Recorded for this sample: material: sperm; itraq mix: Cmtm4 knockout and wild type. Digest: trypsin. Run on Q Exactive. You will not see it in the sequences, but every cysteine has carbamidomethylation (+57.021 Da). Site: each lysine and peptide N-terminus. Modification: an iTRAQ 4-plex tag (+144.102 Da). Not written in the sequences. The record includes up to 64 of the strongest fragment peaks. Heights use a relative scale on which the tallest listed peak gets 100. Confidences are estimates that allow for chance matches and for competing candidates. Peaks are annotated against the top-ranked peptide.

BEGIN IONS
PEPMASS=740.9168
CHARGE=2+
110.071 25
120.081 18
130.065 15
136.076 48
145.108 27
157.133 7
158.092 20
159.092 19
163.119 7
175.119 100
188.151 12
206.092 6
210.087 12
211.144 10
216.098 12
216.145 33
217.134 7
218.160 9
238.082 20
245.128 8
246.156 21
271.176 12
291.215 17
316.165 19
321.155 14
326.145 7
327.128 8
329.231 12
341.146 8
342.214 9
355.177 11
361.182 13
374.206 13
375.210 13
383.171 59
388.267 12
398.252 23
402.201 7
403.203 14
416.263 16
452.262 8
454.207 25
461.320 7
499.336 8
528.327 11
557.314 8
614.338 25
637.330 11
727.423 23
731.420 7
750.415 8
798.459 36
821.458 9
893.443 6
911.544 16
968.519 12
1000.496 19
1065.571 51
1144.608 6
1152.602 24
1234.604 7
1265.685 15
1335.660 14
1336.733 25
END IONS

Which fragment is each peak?
120.081 (imm F) | 136.076 (imm Y) | 145.108 (intact tag) | 158.092 (y1-NH3) | 175.119 (y1) | 188.151 (a1) | 216.145 (b1) | 316.165 (internal PFA) | 329.231 (b2) | 388.267 (a3) | 398.252 (b3-H2O) | 416.263 (b3) | 637.330 (y5) | 731.420 (b6) | 750.415 (y6) | 821.458 (y7) | 968.519 (y8) | 1065.571 (y9) | 1152.602 (y10) | 1265.685 (y11)

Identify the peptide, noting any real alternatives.
#1 ALSPFAIAYLDR, 0.99

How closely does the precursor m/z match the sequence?
The error is -1.1 ppm, given a calculated m/z of 740.9177.

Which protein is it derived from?
Transmembrane protein 214 (Tmem214, Q8BM55), residues 289 to 300.

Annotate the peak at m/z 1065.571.
The m/z 1065.571 peak is y9, meaning the last 9 residues (PFAIAYLDR), charge 1+.

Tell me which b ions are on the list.
b1, b2, b3 and b6.